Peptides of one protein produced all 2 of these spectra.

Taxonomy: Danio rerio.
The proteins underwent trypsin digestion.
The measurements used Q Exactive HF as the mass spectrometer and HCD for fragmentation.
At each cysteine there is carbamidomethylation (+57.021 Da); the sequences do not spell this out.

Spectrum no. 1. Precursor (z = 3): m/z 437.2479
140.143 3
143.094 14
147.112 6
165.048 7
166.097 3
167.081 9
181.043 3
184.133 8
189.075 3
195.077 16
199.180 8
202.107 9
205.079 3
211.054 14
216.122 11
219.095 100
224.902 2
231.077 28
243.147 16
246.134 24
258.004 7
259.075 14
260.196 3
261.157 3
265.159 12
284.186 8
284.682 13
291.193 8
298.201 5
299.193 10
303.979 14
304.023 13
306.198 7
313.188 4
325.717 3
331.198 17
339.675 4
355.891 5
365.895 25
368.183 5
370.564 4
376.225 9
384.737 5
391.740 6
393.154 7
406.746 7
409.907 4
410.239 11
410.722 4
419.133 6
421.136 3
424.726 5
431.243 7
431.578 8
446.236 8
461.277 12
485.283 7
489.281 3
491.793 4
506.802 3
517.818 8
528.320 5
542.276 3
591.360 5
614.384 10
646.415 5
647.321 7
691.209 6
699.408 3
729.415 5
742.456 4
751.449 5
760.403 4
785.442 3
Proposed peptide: QM[Oxidation]LGIHGLLPSK, confident
Fragment ions:
147.11  y1
331.20  y3
614.38  y6
751.45  y7
376.23  y7++
461.28  y9++
517.82  y10++
313.19  y3-H2O
259.08  b2-NH3
339.68  b6-H2O++
368.18  b7-H2O++
424.73  b8-H2O++
431.24  precursor-H2O+++
431.58  precursor-H2O+++ isotope

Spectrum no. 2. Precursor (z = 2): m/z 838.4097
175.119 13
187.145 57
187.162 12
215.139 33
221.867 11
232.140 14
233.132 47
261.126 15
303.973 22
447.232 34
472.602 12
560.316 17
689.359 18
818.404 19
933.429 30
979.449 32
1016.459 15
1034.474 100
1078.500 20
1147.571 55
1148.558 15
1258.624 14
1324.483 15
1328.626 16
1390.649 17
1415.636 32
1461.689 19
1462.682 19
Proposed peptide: TLADQLTDEELSQGR, confident
Fragment ions:
175.12  y1
232.14  y2
447.23  y4
560.32  y5
689.36  y6
818.40  y7
933.43  y8
1034.47  y9
1147.57  y10
1390.65  y12
1461.69  y13
215.14  b2
1016.46  y9-H2O
187.15  a2
1462.68  y13 isotope

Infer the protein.
NAD-dependent malic enzyme, mitochondrial isoform X1 (me2, A0AC58JIG3).

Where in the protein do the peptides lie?
QMLGIHGLLPSK (46-57), TLADQLTDEELSQGR (496-510).

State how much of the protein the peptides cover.
5%, that is 27 of 581 residues.